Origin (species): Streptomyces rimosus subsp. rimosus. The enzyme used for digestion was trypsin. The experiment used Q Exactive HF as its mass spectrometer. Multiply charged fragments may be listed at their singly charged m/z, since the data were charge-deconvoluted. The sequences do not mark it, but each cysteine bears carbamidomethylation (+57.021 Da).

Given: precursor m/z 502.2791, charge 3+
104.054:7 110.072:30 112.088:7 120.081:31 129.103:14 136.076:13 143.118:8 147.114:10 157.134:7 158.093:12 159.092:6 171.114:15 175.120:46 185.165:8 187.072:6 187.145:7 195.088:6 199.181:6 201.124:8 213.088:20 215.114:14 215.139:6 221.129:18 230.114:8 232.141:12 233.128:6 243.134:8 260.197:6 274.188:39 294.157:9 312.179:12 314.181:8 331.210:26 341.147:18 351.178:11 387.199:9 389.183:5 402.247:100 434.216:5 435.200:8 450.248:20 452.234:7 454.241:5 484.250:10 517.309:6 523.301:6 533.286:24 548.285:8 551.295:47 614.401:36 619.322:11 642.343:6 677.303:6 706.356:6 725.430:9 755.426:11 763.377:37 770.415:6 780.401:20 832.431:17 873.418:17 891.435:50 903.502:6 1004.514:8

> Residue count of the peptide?
15 residues long.

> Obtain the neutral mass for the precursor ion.
Result 1503.815 Da; calc: (m/z − 1.00728) × 3.

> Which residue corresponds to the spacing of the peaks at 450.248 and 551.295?
The peaks are 101.047 apart, matching threonine (T) with residue mass 101.048.

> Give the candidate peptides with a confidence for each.
VGHGVTPDQLVAVGR
How sure: 99%

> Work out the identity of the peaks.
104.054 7 none
110.072 30 Imm-H
112.088 7 Imm-R-NH3
120.081 31 none
129.103 14 a2
136.076 13 none
143.118 8 internal VA-CO
147.114 10 none
157.134 7 none
158.093 12 y1-NH3
159.092 6 none
171.114 15 internal VA
175.120 46 y1
185.165 8 none
187.072 6 none
187.145 7 none
195.088 6 internal GH
199.181 6 none
201.124 8 internal VT
213.088 20 internal PD
215.114 14 y2-NH3
215.139 6 none
221.129 18 none
230.114 8 none
232.141 12 y2
233.128 6 none
243.134 8 none
260.197 6 none
274.188 39 none
294.157 9 b3
312.179 12 none
314.181 8 y3-NH3
331.210 26 y3
341.147 18 internal PDQ
351.178 11 b4
387.199 9 none
389.183 5 none
402.247 100 y4
434.216 5 none
435.200 8 none
450.248 20 b5
452.234 7 none
454.241 5 none
484.250 10 none
517.309 6 none
523.301 6 a6
533.286 24 b6-H2O
548.285 8 none
551.295 47 b6
614.401 36 y6
619.322 11 none
642.343 6 none
677.303 6 none
706.356 6 none
725.430 9 y7-NH3
755.426 11 none
763.377 37 b8
770.415 6 none
780.401 20 none
832.431 17 none
873.418 17 b9-H2O
891.435 50 b9
903.502 6 none
1004.514 8 b10

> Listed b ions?
b3, b4, b5, b6, b8, b9 and b10.

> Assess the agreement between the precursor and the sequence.
m/z calculated: 502.2792. Resulting error: -0.2 ppm.